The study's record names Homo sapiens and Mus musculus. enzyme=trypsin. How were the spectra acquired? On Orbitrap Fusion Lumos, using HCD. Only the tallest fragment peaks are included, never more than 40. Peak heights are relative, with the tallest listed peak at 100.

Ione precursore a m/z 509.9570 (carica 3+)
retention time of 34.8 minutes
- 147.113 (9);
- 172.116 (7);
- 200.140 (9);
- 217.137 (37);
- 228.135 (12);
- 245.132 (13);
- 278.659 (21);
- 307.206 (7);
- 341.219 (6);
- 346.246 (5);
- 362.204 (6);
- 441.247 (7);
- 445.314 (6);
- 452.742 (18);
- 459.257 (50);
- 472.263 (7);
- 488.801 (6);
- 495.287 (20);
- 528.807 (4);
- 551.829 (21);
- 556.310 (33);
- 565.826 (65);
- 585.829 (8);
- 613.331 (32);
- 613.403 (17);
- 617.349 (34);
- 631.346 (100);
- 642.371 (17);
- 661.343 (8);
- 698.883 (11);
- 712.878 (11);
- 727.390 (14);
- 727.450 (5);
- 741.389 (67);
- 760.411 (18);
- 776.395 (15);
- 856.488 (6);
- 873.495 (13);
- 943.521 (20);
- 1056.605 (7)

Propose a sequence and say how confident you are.
MLLNLSENPAVAKK (confident, 99%)

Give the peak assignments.
147.113: y(1), 217.137: a(2), 245.132: b(2), 307.206: y(6)(2+), 341.219: int. LLN, 346.246: y(3), 445.314: y(4), 472.263: b(4), 528.807: y(10)(2+), 585.829: y(11)(2+), 613.403: y(6), 642.371: y(12)(2+), 727.450: y(7), 856.488: y(8), 943.521: y(9), 1056.605: y(10)

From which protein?
G-protein coupled receptor-associated sorting protein 2 (GPRASP2, Q96D09, Homo sapiens), residues 741 to 754.

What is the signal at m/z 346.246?
At m/z 346.246 the ion is y(3), which denotes the last 3 residues (AKK), charge 1+.

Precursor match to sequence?
The error is +0.1 ppm relative to the theoretical m/z of 509.9570.

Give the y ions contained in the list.
y1, y3, y4, y6, y7, y8, y9, y10, y11 and y12.